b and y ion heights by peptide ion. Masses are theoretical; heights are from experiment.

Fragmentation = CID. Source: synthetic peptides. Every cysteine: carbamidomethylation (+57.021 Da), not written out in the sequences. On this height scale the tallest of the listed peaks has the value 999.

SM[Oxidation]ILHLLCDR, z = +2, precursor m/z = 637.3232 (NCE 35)
#1 235.075[187] b2
#2 290.146[32] y2
#3 299.655[5] b5++
#4 348.159[313] b3
#5 356.197[3] b6++
#6 407.205[150] y6++
#7 450.177[236] y3
#8 461.243[73] b4
#9 463.747[96] y7++
#10 492.754[6] b8++
#11 520.289[199] y8++
#12 550.267[5] b9++
#13 563.261[426] y4
#14 593.807[60] y9++
#15 598.302[186] b5
#16 676.345[548] y5
#17 711.386[202] b6
#18 813.404[999] y6
#19 824.470[158] b7
#20 926.488[416] y7
#21 984.501[33] b8
#22 1039.572[191] y8
#23 1099.527[210] b9
#24 1186.607[1] y9

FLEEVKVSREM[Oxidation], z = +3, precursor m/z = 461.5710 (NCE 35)
#1 166.053[10] y1
#2 226.102[10] y3++
#3 261.160[271] b2
#4 269.618[11] y4++
#5 295.096[5] y2
#6 319.152[30] y5++
#7 373.708[9] b6++
#8 383.200[45] y6++
#9 390.202[32] b3
#10 423.242[11] b7++
#11 432.734[336] y7++
#12 451.197[9] y3
#13 497.255[157] y8++
#14 519.245[58] b4
#15 538.229[91] y4
#16 544.809[6] b9++
#17 561.777[999] y9++
#18 609.330[36] b10++
#19 618.313[816] b5
#20 618.319[816] y10++
#21 637.297[86] y5
#22 746.408[10] b6
#23 765.392[14] y6
#24 845.477[11] b7
#25 864.461[6] y7
#26 932.509[1] b8
#27 993.503[1] y8
#28 1088.610[1] b9

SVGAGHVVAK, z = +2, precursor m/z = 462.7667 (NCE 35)
#1 147.113[11] y1
#2 187.108[126] b2
#3 218.150[40] y2
#4 244.129[63] b3
#5 255.127[1] b6++
#6 277.176[5] y5++
#7 305.687[21] y6++
#8 315.166[33] b4
#9 317.218[38] y3
#10 341.206[19] y7++
#11 354.195[12] b8++
#12 369.716[999] y8++
#13 372.188[8] b5
#14 389.714[1] b9++
#15 416.287[26] y4
#16 419.251[60] y9++
#17 509.247[16] b6
#18 553.346[41] y5
#19 608.315[39] b7
#20 610.367[222] y6
#21 681.404[51] y7
#22 707.383[68] b8
#23 738.426[831] y8
#24 778.421[55] b9
#25 837.494[1] y9

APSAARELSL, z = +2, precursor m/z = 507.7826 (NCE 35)
#1 169.097[96] b2
#2 219.134[386] y2
#3 256.129[73] b3
#4 277.656[3] b6++
#5 309.184[39] y5++
#6 327.166[71] b4
#7 332.218[28] y3
#8 342.177[10] b7++
#9 380.222[30] y7++
#10 398.203[81] b5
#11 398.719[172] b8++
#12 423.738[92] y8++
#13 442.235[610] b9++
#14 461.261[27] y4
#15 472.264[999] y9++
#16 554.305[50] b6
#17 617.362[121] y5
#18 683.347[66] b7
#19 688.399[268] y6
#20 759.436[142] y7
#21 796.431[601] b8
#22 846.468[447] y8
#23 883.463[148] b9
#24 943.521[13] y9

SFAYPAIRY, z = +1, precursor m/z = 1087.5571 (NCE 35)
#1 306.145[15] b3
#2 338.182[25] y2
#3 451.266[72] y3
#4 469.208[39] b4
#5 522.303[20] y4
#6 566.261[37] b5
#7 619.356[422] y5
#8 637.298[84] b6
#9 750.382[90] b7
#10 782.420[154] y6
#11 853.457[133] y7
#12 906.483[999] b8
#13 1000.525[35] y8